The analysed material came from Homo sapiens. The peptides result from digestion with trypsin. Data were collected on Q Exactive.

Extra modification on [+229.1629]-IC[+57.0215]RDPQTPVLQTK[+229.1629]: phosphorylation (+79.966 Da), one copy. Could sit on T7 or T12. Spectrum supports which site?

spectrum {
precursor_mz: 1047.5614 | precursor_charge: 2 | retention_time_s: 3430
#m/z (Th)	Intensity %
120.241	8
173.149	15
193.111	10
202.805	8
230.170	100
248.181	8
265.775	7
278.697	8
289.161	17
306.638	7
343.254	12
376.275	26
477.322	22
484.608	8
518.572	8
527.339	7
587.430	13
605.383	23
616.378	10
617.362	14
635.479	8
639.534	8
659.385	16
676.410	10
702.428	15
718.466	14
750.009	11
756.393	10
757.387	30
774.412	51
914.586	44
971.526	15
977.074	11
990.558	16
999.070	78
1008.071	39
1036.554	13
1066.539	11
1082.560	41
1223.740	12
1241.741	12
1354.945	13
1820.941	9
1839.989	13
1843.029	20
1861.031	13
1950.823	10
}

The fragment evidence, y2 at 477.322, y3 at 605.383 and y6 at 914.586, agrees with T7 but not with T12. The site is T7, that is, [+229.1629]-IC[+57.0215]RDPQT[+79.9663]PVLQTK[+229.1629].

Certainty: confident
Explained peaks:
m/z 376.28: y1
m/z 477.32: y2
m/z 605.38: y3
m/z 718.47: y4
m/z 914.59: y6
m/z 343.25: b1
m/z 659.39: b3
m/z 774.41: b4
m/z 757.39: b4-NH3
m/z 1082.56: b7-H3PO4
m/z 230.17: tag ion